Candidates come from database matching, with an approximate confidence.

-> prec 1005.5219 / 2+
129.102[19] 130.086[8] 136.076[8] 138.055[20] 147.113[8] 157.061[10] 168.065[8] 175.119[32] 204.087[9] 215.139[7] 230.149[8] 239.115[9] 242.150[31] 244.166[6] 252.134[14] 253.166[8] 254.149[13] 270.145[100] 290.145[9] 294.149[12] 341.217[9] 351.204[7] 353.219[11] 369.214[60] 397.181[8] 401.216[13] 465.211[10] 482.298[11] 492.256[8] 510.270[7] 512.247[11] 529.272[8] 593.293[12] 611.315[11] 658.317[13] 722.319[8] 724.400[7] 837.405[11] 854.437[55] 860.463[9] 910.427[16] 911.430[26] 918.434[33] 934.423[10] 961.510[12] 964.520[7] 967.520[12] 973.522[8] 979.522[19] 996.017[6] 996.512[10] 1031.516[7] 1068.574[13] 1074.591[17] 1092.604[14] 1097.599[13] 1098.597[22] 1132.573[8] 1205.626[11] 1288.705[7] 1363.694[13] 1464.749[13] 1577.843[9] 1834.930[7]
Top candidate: [+42.0106]-GGIVLTGTHTLPVEQGNM[+15.9949]K 85%; other 15%
Modified residues: acetylation on the N-terminus and oxidation on M18
Molecular formula: C86H144N24O29S
Precursor error: +2.0 ppm
Matched intensity: 67%
Peak assignments:
129.102 y1-H2O
130.086 y1-NH3
147.113 y1
157.061 b2
215.139 int. LT
230.149 y2-CH4SO
239.115 int. TH
242.150 a3
252.134 b3-H2O
270.145 b3
294.149 y2
341.217 a4
351.204 b4-H2O
369.214 b4
397.181 int. TGTH
401.216 y4-CH4SO
465.211 y4
482.298 b5
529.272 y5-CH4SO
658.317 y6-CH4SO
722.319 y6
854.437 y8-CH4SO
860.463 b9-H2O
918.434 y8
961.510 b10-H2O
967.520 y9-CH4SO
973.522 parent-CH4SO++
979.522 b10
996.512 parent-H2O++
1031.516 y9
1068.574 y10-CH4SO
1074.591 b11-H2O
1092.604 b11
1132.573 y10
1205.626 y11-CH4SO
1363.694 y13-CH4SO
1464.749 y14-CH4SO

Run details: Enzyme: trypsin. Acquisition instrument: Q Exactive.